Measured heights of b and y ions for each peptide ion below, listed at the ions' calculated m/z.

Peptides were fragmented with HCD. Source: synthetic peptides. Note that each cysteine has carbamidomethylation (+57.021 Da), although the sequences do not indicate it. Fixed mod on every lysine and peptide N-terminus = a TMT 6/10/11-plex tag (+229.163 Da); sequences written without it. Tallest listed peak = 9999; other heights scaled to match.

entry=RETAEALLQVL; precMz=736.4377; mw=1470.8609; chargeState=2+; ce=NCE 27
MZ | abundance | annotation
:--- | :--- | :---
132.1019 | 200 | y1
231.1703 | 700 | y2
359.2289 | 400 | y3
408.7243 | 200 | b5²⁺
444.2429 | 200 | b6²⁺
472.3130 | 100 | y4
500.7849 | 900 | b7²⁺
557.3269 | 1899 | b8²⁺
621.3562 | 9999 | b9²⁺
670.8904 | 6201 | b10²⁺
816.4413 | 200 | b5
887.4784 | 200 | b6
1000.5625 | 400 | b7
1113.6465 | 600 | b8
1241.7051 | 400 | b9
$$$$

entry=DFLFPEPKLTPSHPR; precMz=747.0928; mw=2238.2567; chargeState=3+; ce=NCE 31
MZ | abundance | annotation
:--- | :--- | :---
345.1971 | 1250 | b1
605.3496 | 2500 | b3
631.3826 | 9999 | y9²⁺
694.3631 | 1250 | y6
744.4302 | 3750 | y11²⁺
752.4180 | 3750 | b4
817.9644 | 1250 | y12²⁺
978.5134 | 3750 | b6
$$$$

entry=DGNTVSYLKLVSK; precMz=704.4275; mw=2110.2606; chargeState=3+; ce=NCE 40
MZ | abundance | annotation
:--- | :--- | :---
345.1971 | 4699 | b1
376.2757 | 7597 | y1
402.2186 | 1500 | b2
463.3078 | 9999 | y2
516.2615 | 3200 | b3
516.8627 | 2800 | y5²⁺
562.3762 | 7099 | y3
573.4047 | 1500 | y6²⁺
617.3092 | 6000 | b4
654.9364 | 2600 | y7²⁺
675.4603 | 7299 | y4
698.4524 | 2900 | y8²⁺
716.3776 | 4399 | b5
718.9111 | 9198 | b9²⁺
747.9866 | 1000 | y9²⁺
775.4531 | 6298 | b10²⁺
798.5104 | 800 | y10²⁺
803.4097 | 5000 | b6
824.9874 | 3100 | b11²⁺
868.5034 | 1100 | b12²⁺
884.0427 | 3200 | y12²⁺
966.4730 | 3200 | b7
1032.7181 | 2099 | y5
1079.5570 | 3798 | b8
1145.8022 | 1100 | y6
$$$$

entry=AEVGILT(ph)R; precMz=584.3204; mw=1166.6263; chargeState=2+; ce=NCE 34
MZ | abundance | annotation
:--- | :--- | :---
175.1190 | 9701 | y1
301.2073 | 5297 | b1
430.2499 | 8900 | b2
529.3184 | 3899 | b3
586.3398 | 7900 | b4
699.4238 | 9999 | b5
812.5079 | 4099 | b6
$$$$

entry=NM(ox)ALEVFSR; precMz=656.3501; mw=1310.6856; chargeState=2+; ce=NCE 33
MZ | abundance | annotation
:--- | :--- | :---
175.1190 | 9701 | y1
262.1510 | 2199 | y2
344.2131 | 6098 | b1
409.2194 | 1400 | y3
491.2485 | 2199 | b2
508.2878 | 9999 | y4
562.2856 | 1899 | b3
637.3304 | 1400 | y5
675.3697 | 2400 | b4
750.4145 | 1800 | y6
804.4123 | 7099 | b5
821.4516 | 3798 | y7
903.4807 | 3798 | b6
968.4870 | 800 | y8
1050.5492 | 1600 | b7
1137.5812 | 1200 | b8
$$$$

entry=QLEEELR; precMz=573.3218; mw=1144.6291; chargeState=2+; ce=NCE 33
MZ | abundance | annotation
:--- | :--- | :---
175.1190 | 3601 | y1
288.2030 | 9999 | y2
358.2288 | 1999 | b1
417.2456 | 1500 | y3
471.3128 | 1000 | b2
546.2882 | 1200 | y4
600.3555 | 2600 | b3
675.3308 | 300 | y5
729.3980 | 4099 | b4
788.4149 | 1500 | y6
858.4406 | 9799 | b5
971.5247 | 1800 | b6
$$$$

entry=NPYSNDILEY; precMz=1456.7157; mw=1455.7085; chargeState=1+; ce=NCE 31
MZ | abundance | annotation
:--- | :--- | :---
344.2131 | 4299 | b1
441.2659 | 800 | b2
604.3292 | 1899 | b3
691.3613 | 1300 | b4
805.4042 | 1000 | b5
920.4312 | 9999 | b6
1033.5151 | 3899 | b7
1113.5099 | 600 | y9
1146.5992 | 2800 | b8
1275.6418 | 2600 | b9
$$$$

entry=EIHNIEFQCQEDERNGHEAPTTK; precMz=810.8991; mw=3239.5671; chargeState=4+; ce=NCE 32
MZ | abundance | annotation
:--- | :--- | :---
305.1815 | 1846 | b3²⁺
338.2156 | 2922 | y4²⁺
359.2128 | 615 | b1
362.2030 | 8305 | b4²⁺
373.7341 | 308 | y5²⁺
376.2757 | 1230 | y1
418.7450 | 3230 | b5²⁺
472.2969 | 923 | b2
477.3234 | 1538 | y2
483.2663 | 7382 | b6²⁺
506.7849 | 308 | y7²⁺
556.8005 | 2614 | b7²⁺
578.3711 | 1692 | y3
609.3558 | 1538 | b3
620.8298 | 2153 | b8²⁺
667.6479 | 308 | y15³⁺
670.3676 | 308 | y10²⁺
675.4238 | 9999 | y4
700.8452 | 615 | b9²⁺
710.3342 | 461 | y16³⁺
723.3987 | 769 | b4
734.8889 | 2153 | y11²⁺
743.6779 | 308 | b16³⁺
746.4610 | 3076 | y5
759.3569 | 615 | y17³⁺
764.8745 | 308 | b10²⁺
789.3642 | 1999 | b17³⁺
792.4024 | 1077 | y12²⁺
802.3712 | 769 | y18³⁺
829.3958 | 308 | b11²⁺
832.3784 | 4921 | b18³⁺
836.4828 | 769 | b5
856.0574 | 4921 | b19³⁺
856.9237 | 1077 | y13²⁺
875.5035 | 1077 | y6
878.0801 | 154 | y20³⁺
886.9092 | 461 | b12²⁺
888.4084 | 154 | b20³⁺
920.9530 | 1538 | y14²⁺
923.7665 | 154 | y21³⁺
965.5254 | 1077 | b6
1000.9683 | 2768 | y15²⁺
1029.4811 | 461 | b14²⁺
1064.9976 | 1230 | y16²⁺
1086.5026 | 308 | b15²⁺
1112.5938 | 461 | b7
1115.0132 | 615 | b16²⁺
1138.5319 | 1538 | y17²⁺
1183.5427 | 308 | b17²⁺
1203.0531 | 1230 | y18²⁺
1240.6523 | 154 | b8
1248.0640 | 461 | b18²⁺
1259.5951 | 154 | y19²⁺
1283.5825 | 461 | b19²⁺
$$$$